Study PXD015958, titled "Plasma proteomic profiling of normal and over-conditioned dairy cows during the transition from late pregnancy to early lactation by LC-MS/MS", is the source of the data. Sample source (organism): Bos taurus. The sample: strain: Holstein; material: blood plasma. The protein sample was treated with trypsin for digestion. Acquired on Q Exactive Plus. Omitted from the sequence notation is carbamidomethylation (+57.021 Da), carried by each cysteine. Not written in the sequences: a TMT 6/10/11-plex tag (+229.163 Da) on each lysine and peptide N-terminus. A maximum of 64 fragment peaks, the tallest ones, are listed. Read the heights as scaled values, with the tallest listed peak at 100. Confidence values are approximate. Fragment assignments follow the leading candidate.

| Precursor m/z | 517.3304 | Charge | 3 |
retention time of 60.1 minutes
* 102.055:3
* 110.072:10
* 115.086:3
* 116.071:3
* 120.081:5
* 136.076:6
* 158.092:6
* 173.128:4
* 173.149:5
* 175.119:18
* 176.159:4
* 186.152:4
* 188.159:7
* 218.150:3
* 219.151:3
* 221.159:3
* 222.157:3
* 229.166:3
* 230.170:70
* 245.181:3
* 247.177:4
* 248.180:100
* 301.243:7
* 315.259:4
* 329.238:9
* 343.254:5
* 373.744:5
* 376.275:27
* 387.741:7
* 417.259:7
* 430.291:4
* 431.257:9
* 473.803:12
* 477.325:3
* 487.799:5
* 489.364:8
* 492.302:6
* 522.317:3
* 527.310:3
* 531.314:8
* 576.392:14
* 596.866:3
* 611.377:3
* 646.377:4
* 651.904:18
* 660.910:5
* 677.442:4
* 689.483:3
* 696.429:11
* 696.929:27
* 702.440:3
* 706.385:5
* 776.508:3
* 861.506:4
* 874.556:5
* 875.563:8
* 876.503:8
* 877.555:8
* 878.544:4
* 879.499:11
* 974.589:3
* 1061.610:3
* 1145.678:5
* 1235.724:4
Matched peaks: 376.275 y1, 489.364 y2, 245.181 y2^2, 689.483 y4, 430.291 y6^2, 611.377 y9^2, 329.238 b1, 861.506 b6, 1061.610 b8, 301.243 a1, 120.081 imm. F, 230.170 tag ion
Matches: {"VFSQLGSLLK": 0.50, "VFSQLGLSLK": 0.40}
These differ by one swap of neighbours.